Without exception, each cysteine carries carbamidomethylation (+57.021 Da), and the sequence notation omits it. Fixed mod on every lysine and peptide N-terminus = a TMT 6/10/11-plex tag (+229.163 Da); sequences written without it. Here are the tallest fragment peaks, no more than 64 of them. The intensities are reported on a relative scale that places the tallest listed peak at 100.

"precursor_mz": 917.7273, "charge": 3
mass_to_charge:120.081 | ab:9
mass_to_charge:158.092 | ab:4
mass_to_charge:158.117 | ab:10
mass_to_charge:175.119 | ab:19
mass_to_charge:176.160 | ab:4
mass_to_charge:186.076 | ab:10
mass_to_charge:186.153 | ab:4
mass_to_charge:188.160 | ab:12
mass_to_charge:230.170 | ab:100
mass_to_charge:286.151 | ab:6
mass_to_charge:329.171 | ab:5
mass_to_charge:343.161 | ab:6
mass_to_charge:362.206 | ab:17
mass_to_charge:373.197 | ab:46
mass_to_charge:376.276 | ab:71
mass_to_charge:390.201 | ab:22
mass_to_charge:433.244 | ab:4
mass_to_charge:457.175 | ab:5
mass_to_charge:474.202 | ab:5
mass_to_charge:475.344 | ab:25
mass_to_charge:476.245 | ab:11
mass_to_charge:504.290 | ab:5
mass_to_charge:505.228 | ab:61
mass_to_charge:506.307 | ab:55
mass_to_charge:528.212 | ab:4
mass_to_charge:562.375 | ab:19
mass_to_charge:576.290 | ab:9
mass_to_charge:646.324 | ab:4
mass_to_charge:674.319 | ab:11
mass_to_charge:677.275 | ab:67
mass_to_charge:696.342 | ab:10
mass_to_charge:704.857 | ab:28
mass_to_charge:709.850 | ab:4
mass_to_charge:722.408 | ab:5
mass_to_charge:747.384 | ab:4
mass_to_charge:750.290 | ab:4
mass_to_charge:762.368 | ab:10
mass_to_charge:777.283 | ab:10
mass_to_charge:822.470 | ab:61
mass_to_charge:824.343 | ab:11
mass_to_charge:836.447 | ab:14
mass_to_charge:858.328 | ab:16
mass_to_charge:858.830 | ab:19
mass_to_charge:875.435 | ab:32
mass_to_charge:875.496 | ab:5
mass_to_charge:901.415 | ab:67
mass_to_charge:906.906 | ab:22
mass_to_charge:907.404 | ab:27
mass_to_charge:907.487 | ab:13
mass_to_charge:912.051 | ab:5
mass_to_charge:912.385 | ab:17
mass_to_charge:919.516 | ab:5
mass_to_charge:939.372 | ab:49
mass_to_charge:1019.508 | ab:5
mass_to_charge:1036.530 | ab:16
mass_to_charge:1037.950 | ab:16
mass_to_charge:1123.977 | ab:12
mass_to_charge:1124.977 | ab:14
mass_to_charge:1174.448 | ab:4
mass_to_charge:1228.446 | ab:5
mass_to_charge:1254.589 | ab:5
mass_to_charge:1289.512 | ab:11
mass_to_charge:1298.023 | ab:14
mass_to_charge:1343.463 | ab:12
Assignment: CDGDFDCEDRTDEANCSVK - 0.99
Modified residues: only the fixed ones | Precursor error: -0.8 ppm | Matched intensity: 59% | Bond coverage: 15 of 18 | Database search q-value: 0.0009 | Source protein: Basement membrane-specific heparan sulfate proteoglycan core protein (Hspg2, Q05793)
Assigned peaks: 120.081 = imm F; 230.170 = tag ion; 362.206 = a1; 376.276 = y1; 390.201 = b1; 475.344 = y2; 505.228 = b2; 562.375 = y3; 677.275 = b4; 696.342 = y10-NH3^2; 704.857 = y10^2; 722.408 = y4; 750.290 = b10^2; 762.368 = y11^2; 824.343 = b5; 836.447 = y5; 858.328 = b12^2; 858.830 = b12^2 isotope; 906.906 = y13^2; 907.404 = y13^2 isotope; 907.487 = y6; 912.051 = precursor-NH3^3; 939.372 = b6; 1019.508 = y7-NH3; 1036.530 = y7; 1037.950 = y15^2; 1123.977 = y17^2; 1228.446 = b8; 1343.463 = b9

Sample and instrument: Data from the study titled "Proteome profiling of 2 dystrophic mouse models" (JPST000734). Origin (species): Mus musculus. Sample details: strain: C57BL/6 background; material: tibialis anterior muscle; health: mixed: healthy and Duchenne muscular dystrophy models; time: 16 weeks of age; multiplexed genotypes: wild type, mdx, mdx52 (3 mice each); fraction: IEF fraction 07. Cleavage enzyme: trypsin. Measured on Q Exactive (HCD).